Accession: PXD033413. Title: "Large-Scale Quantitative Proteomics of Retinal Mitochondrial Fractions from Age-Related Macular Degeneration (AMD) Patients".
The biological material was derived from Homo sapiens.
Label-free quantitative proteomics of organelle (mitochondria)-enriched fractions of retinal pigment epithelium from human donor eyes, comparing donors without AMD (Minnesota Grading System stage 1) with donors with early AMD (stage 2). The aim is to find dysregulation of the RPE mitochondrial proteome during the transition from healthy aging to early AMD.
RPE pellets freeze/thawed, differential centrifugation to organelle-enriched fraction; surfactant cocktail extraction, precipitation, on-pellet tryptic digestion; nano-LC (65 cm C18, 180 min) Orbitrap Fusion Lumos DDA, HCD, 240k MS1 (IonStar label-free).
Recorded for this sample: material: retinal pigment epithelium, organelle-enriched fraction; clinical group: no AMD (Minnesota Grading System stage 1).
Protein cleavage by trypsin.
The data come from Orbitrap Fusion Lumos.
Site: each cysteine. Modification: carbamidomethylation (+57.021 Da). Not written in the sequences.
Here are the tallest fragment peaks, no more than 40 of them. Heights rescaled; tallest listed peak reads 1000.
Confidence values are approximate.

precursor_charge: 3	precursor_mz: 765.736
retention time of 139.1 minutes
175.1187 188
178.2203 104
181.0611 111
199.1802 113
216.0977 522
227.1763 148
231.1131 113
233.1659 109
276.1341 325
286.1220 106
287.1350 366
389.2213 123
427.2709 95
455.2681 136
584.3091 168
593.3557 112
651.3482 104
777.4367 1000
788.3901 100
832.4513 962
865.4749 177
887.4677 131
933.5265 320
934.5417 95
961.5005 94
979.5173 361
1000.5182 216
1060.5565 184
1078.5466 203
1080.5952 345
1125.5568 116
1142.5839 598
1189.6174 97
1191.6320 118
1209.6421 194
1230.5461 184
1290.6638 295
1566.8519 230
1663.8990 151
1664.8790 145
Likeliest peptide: SQAMTLPPFLEFGVPSPAHLR [secure, 99%]
Molecular formula: C106H163N27O28S
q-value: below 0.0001
Species: Homo sapiens
Identified fragments: y1 at 175.12, b2 at 216.10, b3 at 287.14, y7^2+ at 389.22, int. LPPF at 455.27, int. PPFLE at 584.31, y5 at 593.36, y7 at 777.44, y15^2+ at 832.45, y9 at 933.53, y10 at 1080.60, y11-H2O at 1191.63, y11 at 1209.64, y14 at 1566.85, y15 at 1663.90